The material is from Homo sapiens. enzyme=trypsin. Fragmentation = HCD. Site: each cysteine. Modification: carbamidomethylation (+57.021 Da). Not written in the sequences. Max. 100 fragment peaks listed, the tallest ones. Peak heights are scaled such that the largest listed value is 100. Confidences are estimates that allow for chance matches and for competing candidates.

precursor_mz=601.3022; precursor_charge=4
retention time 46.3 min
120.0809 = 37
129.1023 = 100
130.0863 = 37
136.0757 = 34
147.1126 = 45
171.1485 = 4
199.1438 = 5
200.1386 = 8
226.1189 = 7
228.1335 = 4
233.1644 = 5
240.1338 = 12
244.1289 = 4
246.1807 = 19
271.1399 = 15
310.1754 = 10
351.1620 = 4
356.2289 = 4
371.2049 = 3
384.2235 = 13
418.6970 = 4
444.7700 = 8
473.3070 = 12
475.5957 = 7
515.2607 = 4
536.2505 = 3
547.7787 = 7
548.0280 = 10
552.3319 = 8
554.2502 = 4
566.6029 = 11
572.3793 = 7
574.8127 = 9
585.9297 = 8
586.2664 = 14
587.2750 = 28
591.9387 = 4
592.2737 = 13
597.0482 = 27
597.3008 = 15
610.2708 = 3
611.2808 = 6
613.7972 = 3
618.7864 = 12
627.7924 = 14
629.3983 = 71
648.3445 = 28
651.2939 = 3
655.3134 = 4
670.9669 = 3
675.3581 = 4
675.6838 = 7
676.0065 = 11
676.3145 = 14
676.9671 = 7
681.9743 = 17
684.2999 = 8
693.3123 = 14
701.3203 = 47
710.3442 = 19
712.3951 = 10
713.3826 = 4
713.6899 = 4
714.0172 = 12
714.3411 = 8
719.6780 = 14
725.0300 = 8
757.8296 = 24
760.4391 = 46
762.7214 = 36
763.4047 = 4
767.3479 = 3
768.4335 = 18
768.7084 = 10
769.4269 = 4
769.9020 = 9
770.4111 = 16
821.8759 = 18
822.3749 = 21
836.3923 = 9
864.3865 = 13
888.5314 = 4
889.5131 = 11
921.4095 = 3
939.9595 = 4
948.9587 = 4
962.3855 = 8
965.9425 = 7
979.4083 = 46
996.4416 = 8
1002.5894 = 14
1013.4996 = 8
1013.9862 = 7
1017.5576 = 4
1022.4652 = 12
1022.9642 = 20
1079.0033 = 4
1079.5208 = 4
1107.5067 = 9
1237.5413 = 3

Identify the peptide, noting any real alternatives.
VDRSENYDKFMEKMGVNIVK
Match probability: 0.99

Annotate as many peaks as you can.
120.0809 = F immonium; 129.1023 = y1-18; 130.0863 = y1-17; 136.0757 = Y immonium; 147.1126 = y1; 200.1386 = int. NI-28; 228.1335 = int. NI; 244.1289 = int. DK; 246.1807 = y2; 271.1399 = int. GVN; 351.1620 = b6^2; 371.2049 = b3; 384.2235 = int. GVNI; 444.7700 = y8^2; 473.3070 = y4; 536.2505 = int. KFME; 547.7787 = y18^4; 548.0280 = y18^4 isotope; 554.2502 = b9^2; 572.3793 = y5; 574.8127 = y10^2; 587.2750 = b5; 591.9387 = b14^3; 597.0482 = precursor-17^4; 597.3008 = precursor-17^4 isotope; 618.7864 = b10-18^2; 627.7924 = b10^2; 629.3983 = y6; 648.3445 = y11^2; 681.9743 = b17^3; 684.2999 = b6-17; 693.3123 = b11^2; 701.3203 = b6; 712.3951 = y12^2; 719.6780 = b18^3; 757.8296 = b12^2; 760.4391 = y7; 769.9020 = y13^2; 821.8759 = b13^2; 822.3749 = b13^2 isotope; 836.3923 = a7; 864.3865 = b7; 888.5314 = y8; 962.3855 = b8-17; 979.4083 = b8; 1017.5576 = y9; 1022.4652 = b17^2; 1022.9642 = b17^2 isotope; 1079.0033 = b18^2; 1107.5067 = b9; 1237.5413 = b10-17